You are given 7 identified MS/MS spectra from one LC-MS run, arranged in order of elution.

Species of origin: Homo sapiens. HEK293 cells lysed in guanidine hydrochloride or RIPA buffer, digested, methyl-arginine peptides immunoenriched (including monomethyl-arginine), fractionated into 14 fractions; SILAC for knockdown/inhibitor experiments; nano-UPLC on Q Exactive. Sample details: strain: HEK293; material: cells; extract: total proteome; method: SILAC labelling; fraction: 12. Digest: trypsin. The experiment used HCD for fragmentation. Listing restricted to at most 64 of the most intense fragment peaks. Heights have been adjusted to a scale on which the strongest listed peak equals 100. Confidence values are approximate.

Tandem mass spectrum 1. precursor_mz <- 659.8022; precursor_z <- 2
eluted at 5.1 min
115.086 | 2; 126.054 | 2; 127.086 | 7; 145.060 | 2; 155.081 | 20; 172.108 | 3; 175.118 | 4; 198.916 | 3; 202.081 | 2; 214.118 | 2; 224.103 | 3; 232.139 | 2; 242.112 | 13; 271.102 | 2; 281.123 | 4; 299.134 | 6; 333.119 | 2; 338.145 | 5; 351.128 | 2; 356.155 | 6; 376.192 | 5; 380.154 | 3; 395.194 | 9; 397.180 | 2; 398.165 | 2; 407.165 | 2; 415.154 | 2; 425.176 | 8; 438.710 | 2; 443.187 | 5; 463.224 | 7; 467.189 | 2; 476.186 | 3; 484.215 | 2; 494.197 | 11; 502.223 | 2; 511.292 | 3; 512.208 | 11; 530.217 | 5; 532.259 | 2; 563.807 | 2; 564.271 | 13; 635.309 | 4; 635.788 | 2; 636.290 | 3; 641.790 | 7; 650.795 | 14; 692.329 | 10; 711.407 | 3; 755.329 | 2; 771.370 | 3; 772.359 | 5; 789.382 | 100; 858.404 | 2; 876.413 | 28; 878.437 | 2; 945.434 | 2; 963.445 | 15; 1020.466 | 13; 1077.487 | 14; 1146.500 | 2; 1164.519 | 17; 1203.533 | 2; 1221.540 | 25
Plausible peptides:
1. PGSGGSSPGATSGSGR (secure)
Calculated monoisotopic mass: 1317.5909 Da | Precursor error: -0.8 ppm | Explained intensity: 85% | Bonds covered: 14 of 15 | Observed mass: 1317.590 Da
What each peak is: y1+ at 175.118 | y2+ at 232.139 | y4+ at 376.192 | y5+ at 463.224 | y6+ at 564.271 | y7+ at 635.309 | y8+ at 692.329 | y9+ at 789.382 | y9++ at 395.194 | y10+ at 876.413 | y10++ at 438.710 | y11+ at 963.445 | y12+ at 1020.466 | y13+ at 1077.487 | y14+ at 1164.519 | y15+ at 1221.540 | b2+ at 155.081 | b3+ at 242.112 | b4+ at 299.134 | b5+ at 356.155 | b6+ at 443.187 | b7+ at 530.217 | b10+ at 755.329 | y9-H2O+ at 771.370 | y9-NH3+ at 772.359 | y10-H2O+ at 858.404 | y11-H2O+ at 945.434 | y12-NH3++ at 502.223 | y14-H2O+ at 1146.500 | y15-H2O+ at 1203.533 | b3-H2O+ at 224.103 | b4-H2O+ at 281.123 | b5-H2O+ at 338.145 | b6-H2O+ at 425.176 | b7-H2O+ at 512.208 | a2+ at 127.086 | a3+ at 214.118 | precursor-H2O++ at 650.795 | int GS at 145.060 | int GSG at 202.081

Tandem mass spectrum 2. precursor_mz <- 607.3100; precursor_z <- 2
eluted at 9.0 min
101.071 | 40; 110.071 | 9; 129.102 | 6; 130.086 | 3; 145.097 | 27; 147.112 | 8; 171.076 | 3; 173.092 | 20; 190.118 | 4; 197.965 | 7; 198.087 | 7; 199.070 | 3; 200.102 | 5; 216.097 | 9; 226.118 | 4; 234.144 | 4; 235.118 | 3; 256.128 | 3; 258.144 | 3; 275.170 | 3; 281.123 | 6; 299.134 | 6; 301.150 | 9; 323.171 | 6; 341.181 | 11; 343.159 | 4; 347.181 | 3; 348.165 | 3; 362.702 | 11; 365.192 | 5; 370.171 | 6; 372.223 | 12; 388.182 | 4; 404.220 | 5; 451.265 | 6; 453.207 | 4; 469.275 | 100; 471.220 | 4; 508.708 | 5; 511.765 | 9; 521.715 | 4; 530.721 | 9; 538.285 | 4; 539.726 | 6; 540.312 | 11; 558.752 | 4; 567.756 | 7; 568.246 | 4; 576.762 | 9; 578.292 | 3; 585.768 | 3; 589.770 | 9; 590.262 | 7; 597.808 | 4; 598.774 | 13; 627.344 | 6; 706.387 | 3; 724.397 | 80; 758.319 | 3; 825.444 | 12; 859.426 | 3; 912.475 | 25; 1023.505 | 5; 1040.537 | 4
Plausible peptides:
1. TAQSTPSAPPQK at M+1 (probable)
Calculated monoisotopic mass: 1211.6146 Da | Explained intensity: 74% | Bonds covered: 10 of 11 | Observed mass: 1212.605 Da (M+1 peak)
What each peak is: y1+ at 147.112 | y2+ at 275.170 | y3+ at 372.223 | y4+ at 469.275 | y5+ at 540.312 | y6+ at 627.344 | y7+ at 724.397 | y7++ at 362.702 | y8+ at 825.444 | y9+ at 912.475 | y10+ at 1040.537 | b2+ at 173.092 | b3+ at 301.150 | b4+ at 388.182 | y1-H2O+ at 129.102 | y1-NH3+ at 130.086 | y2-NH3+ at 258.144 | y4-H2O+ at 451.265 | y7-H2O+ at 706.387 | y8-H2O++ at 404.220 | y10-NH3+ at 1023.505 | y10-H2O++ at 511.765 | b4-H2O+ at 370.171 | b5-H2O+ at 471.220 | a2+ at 145.097 | precursor-H2O++ at 597.808 | int QS-H2O at 198.087 | int AQ at 200.102 | int QS at 216.097 | int PQ at 226.118 | int PSA at 256.128 | int PPQ at 323.171 | int PSAPPQ at 578.292 | imm(Q) at 101.071

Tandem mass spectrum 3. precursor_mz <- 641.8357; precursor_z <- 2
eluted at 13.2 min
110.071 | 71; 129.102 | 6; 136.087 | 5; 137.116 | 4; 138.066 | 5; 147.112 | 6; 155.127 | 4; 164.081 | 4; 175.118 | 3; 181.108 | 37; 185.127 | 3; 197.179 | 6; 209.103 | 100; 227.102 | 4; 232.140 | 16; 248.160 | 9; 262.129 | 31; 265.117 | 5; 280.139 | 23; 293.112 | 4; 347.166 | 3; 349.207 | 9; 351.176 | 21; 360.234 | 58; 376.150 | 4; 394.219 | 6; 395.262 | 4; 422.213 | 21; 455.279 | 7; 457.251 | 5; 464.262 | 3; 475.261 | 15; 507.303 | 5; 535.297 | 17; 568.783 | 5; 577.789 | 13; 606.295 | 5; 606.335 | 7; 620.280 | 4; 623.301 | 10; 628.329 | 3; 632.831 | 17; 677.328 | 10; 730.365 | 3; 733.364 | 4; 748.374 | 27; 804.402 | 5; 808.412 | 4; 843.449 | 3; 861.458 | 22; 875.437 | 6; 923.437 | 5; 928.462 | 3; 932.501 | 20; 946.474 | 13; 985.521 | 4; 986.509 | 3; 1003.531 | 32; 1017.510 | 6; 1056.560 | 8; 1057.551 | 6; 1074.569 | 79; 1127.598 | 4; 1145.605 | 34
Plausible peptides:
1. HAAAALAAMN[+0.9840]GRK (secure)
Calculated monoisotopic mass: 1281.6612 Da | Precursor error: -3.4 ppm | Explained intensity: 78% | Bonds covered: 11 of 12 | Observed mass: 1281.657 Da
What each peak is: y1+ at 147.112 | y3+ at 360.234 | y4+ at 475.261 | y5+ at 606.295 | y7+ at 748.374 | y8+ at 861.458 | y9+ at 932.501 | y10+ at 1003.531 | y11+ at 1074.569 | y12+ at 1145.605 | b2+ at 209.103 | b3+ at 280.139 | b4+ at 351.176 | b5+ at 422.213 | b6+ at 535.297 | b7+ at 606.335 | b9+ at 808.412 | b10+ at 923.437 | b12++ at 568.783 | y1-H2O+ at 129.102 | y4-H2O+ at 457.251 | y10-NH3+ at 986.509 | y11-NH3+ at 1057.551 | b3-H2O+ at 262.129 | a2+ at 181.108 | a5+ at 394.219 | a6+ at 507.303 | precursor-H2O++ at 632.831 | int AL at 185.127 | imm(H) at 110.071

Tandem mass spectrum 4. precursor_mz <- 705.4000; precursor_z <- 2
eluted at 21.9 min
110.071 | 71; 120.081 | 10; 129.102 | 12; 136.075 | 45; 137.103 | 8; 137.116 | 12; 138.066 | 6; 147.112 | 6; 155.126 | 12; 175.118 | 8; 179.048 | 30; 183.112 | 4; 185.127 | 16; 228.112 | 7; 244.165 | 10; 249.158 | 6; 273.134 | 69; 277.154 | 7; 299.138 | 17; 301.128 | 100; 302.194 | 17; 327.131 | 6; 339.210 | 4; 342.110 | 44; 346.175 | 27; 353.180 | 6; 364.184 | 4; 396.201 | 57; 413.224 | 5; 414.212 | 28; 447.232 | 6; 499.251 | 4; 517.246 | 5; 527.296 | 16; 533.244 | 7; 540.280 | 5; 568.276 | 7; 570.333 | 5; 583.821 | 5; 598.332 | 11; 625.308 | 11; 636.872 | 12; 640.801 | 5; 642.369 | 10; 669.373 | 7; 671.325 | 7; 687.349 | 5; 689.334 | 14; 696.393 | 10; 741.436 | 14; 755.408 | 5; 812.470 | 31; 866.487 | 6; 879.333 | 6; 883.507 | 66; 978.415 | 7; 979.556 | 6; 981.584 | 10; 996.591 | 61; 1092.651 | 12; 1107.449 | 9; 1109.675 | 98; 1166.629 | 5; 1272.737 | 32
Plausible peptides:
1. HYLLAAVNRQPK (secure)
Calculated monoisotopic mass: 1408.7939 Da | Precursor error: -6.0 ppm | Explained intensity: 71% | Bonds covered: 9 of 11 | Observed mass: 1408.785 Da
What each peak is: y1+ at 147.112 | y2+ at 244.165 | y5+ at 642.369 | y6+ at 741.436 | y7+ at 812.470 | y8+ at 883.507 | y9+ at 996.591 | y10+ at 1109.675 | y11+ at 1272.737 | y11++ at 636.872 | b2+ at 301.128 | b3+ at 414.212 | b4+ at 527.296 | b5+ at 598.332 | b6+ at 669.373 | b10+ at 1166.629 | b10++ at 583.821 | y1-H2O+ at 129.102 | y8-NH3+ at 866.487 | y9-NH3+ at 979.556 | y10-NH3+ at 1092.651 | b3-H2O+ at 396.201 | a2+ at 273.134 | precursor-H2O++ at 696.393 | int LA at 185.127 | int YL-CO at 249.158 | int YL at 277.154 | imm(H) at 110.071 | imm(Y) at 136.075

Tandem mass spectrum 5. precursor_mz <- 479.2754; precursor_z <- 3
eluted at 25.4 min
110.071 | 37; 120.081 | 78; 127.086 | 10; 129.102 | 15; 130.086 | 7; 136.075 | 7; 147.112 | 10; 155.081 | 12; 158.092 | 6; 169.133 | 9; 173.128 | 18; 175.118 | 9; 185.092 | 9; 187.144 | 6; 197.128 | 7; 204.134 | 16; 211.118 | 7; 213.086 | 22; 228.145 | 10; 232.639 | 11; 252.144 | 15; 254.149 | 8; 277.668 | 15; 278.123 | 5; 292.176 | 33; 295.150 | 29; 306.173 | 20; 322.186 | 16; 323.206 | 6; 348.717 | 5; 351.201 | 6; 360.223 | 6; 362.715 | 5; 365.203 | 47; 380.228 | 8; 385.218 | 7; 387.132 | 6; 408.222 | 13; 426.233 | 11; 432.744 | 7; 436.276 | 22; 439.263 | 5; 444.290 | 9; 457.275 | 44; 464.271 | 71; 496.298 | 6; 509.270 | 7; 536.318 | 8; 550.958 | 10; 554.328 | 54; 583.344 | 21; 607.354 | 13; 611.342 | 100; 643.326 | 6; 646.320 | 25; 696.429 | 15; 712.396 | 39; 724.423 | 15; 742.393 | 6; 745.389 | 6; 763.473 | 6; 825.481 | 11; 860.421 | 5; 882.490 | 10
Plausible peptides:
1. ARHVFLTGPPGVGK (secure)
Calculated monoisotopic mass: 1434.8096 Da | Precursor error: -3.6 ppm | Explained intensity: 67% | Bonds covered: 10 of 13 | Observed mass: 1434.804 Da
What each peak is: y1+ at 147.112 | y2+ at 204.134 | y4+ at 360.223 | y5+ at 457.275 | y6+ at 554.328 | y6++ at 277.668 | y8+ at 712.396 | b2+ at 228.145 | b3+ at 365.203 | b4+ at 464.271 | b4++ at 232.639 | b5+ at 611.342 | b5++ at 306.173 | b6+ at 724.423 | b6++ at 362.715 | b8+ at 882.490 | y1-H2O+ at 129.102 | y1-NH3+ at 130.086 | b2-NH3+ at 211.118 | b8-H2O++ at 432.744 | a4+ at 436.276 | a5+ at 583.344 | a6+ at 696.429 | int GP-CO at 127.086 | int GP at 155.081 | int PGV at 254.149 | int PPGV at 351.201 | int PPGVG at 408.222 | imm(H) at 110.071 | imm(F) at 120.081

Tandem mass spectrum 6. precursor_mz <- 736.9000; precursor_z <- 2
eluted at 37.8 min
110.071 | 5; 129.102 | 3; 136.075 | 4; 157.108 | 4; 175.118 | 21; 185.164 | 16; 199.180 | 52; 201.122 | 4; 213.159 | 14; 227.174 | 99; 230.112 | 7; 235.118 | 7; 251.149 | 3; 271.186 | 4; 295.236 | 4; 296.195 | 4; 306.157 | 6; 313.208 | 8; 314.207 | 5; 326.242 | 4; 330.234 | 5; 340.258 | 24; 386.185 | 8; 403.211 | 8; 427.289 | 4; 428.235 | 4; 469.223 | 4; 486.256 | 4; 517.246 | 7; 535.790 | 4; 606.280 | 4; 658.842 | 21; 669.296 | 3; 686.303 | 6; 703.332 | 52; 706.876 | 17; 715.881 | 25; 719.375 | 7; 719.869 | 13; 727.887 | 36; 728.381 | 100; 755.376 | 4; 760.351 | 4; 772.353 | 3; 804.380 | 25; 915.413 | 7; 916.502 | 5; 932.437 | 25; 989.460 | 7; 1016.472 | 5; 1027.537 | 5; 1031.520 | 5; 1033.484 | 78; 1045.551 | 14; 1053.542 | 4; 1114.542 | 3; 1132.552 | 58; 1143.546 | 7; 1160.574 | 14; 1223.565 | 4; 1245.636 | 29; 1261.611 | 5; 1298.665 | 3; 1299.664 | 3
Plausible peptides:
1. ILIVTQTPHYMR at M+1 (probable)
Calculated monoisotopic mass: 1470.8017 Da | Explained intensity: 65% | Bonds covered: 10 of 11 | Observed mass: 1471.785 Da (M+1 peak)
What each peak is: y1+ at 175.118 | y2+ at 306.157 | y3+ at 469.223 | y4+ at 606.280 | y5+ at 703.332 | y6+ at 804.380 | y7+ at 932.437 | y8+ at 1033.484 | y8++ at 517.246 | y9+ at 1132.552 | y10+ at 1245.636 | b2+ at 227.174 | b3+ at 340.258 | y1-H2O+ at 157.108 | y5-NH3+ at 686.303 | y7-NH3+ at 915.413 | y9-H2O+ at 1114.542 | a2+ at 199.180 | precursor-NH3++ at 727.887 | int IV-CO at 185.164 | int VT at 201.122 | int IV at 213.159 | int TQ at 230.112 | int PH at 235.118 | int IVT-H2O at 296.195 | int IVT at 314.207 | int LIV at 326.242 | int LIVT at 427.289 | imm(H) at 110.071 | imm(Y) at 136.075

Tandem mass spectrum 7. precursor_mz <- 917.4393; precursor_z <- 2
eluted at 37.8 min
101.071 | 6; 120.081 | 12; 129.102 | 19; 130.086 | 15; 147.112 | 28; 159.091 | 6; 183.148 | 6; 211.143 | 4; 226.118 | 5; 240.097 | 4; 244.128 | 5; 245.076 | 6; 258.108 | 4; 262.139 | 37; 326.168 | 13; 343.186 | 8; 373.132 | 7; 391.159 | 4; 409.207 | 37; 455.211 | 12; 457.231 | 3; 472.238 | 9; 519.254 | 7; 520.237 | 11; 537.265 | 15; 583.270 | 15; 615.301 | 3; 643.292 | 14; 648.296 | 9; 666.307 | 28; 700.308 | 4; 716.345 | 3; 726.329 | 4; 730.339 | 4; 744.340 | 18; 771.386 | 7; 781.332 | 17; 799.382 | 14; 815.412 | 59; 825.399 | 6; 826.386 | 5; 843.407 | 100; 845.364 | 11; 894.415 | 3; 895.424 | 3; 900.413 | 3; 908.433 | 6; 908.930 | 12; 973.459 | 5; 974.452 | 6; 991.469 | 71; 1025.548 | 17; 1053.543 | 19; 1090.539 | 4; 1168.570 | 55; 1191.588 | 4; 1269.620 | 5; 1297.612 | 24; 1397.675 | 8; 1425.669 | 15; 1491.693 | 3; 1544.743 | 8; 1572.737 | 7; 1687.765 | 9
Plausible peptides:
1. WRNGETVPIDEQFDK (secure)
Calculated monoisotopic mass: 1832.8693 Da | Precursor error: -2.9 ppm | Explained intensity: 93% | Bonds covered: 12 of 14 | Observed mass: 1832.864 Da
What each peak is: y1+ at 147.112 | y2+ at 262.139 | y3+ at 409.207 | y4+ at 537.265 | y5+ at 666.307 | y6+ at 781.332 | y7+ at 894.415 | y8+ at 991.469 | y9+ at 1090.539 | y10+ at 1191.588 | y13+ at 1491.693 | b2+ at 343.186 | b3+ at 457.231 | b5+ at 643.292 | b6+ at 744.340 | b7+ at 843.407 | b9+ at 1053.543 | b10+ at 1168.570 | b11+ at 1297.612 | b12+ at 1425.669 | b13+ at 1572.737 | b14+ at 1687.765 | y1-H2O+ at 129.102 | y1-NH3+ at 130.086 | y2-H2O+ at 244.128 | y4-H2O+ at 519.254 | y4-NH3+ at 520.237 | y5-H2O+ at 648.296 | y8-H2O+ at 973.459 | b6-H2O+ at 726.329 | b7-H2O+ at 825.399 | b7-NH3+ at 826.386 | a5+ at 615.301 | a6+ at 716.345 | a7+ at 815.412 | a9+ at 1025.548 | a11+ at 1269.620 | a12+ at 1397.675 | a13+ at 1544.743 | precursor-H2O++ at 908.433 | precursor-NH3++ at 908.930 | int PI-CO at 183.148 | int PI at 211.143 | int EQ-H2O at 240.097 | int DE at 245.076 | int EQ at 258.108 | int PID at 326.168 | int DEQ at 373.132 | int QFD at 391.159 | int PIDE at 455.211 | int PIDEQ at 583.270 | int PIDEQF at 730.339 | imm(Q) at 101.071 | imm(F) at 120.081 | imm(W) at 159.091 | y7+ isotope at 895.424